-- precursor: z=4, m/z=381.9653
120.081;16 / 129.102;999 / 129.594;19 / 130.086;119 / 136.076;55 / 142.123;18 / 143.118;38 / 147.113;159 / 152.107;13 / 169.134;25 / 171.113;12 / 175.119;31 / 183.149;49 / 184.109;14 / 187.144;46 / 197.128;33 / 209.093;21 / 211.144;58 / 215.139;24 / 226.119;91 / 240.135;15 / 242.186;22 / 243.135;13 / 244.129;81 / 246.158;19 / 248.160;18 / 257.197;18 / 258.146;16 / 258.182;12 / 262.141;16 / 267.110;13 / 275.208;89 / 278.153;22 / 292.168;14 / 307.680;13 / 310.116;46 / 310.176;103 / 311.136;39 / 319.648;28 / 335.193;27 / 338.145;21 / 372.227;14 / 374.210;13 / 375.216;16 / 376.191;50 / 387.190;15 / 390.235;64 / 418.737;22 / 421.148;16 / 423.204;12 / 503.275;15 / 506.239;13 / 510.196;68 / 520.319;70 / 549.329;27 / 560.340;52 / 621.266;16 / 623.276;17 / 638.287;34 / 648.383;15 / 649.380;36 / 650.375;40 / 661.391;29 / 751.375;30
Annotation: 129.102 is y1-H2O, 129.594 is y2-NH3++, 130.086 is y1-NH3, 147.113 is y1, 242.186 is b2, 257.197 is y2-H2O, 258.182 is y2-NH3, 275.208 is y2, 310.116 is HGD internal, 338.145 is AEH internal, 372.227 is y3-H2O, 376.191 is b7++, 387.190 is GDLT internal, 390.235 is y3, 560.340 is y5, 661.391 is y6, 751.375 is b7
Candidates:
- IKAEHGDLTGIDKK, probability 99%
Modifications: none
Calculated mass: 1523.8308 Da
Error: +0.9 ppm
Explained intensity: 56%
Bonds covered: 7 of 13
Measured neutral mass: 1523.832 Da
Stretches of unproven order: I1-K2, A3-D7, G10-I11

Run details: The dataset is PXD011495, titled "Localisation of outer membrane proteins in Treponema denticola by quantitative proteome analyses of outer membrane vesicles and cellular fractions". Sample organism: Treponema denticola ATCC 35405. Recorded for this sample: strain: ATCC 35405. Enzyme used for proteolysis: trypsin. Acquired on Q Exactive with HCD.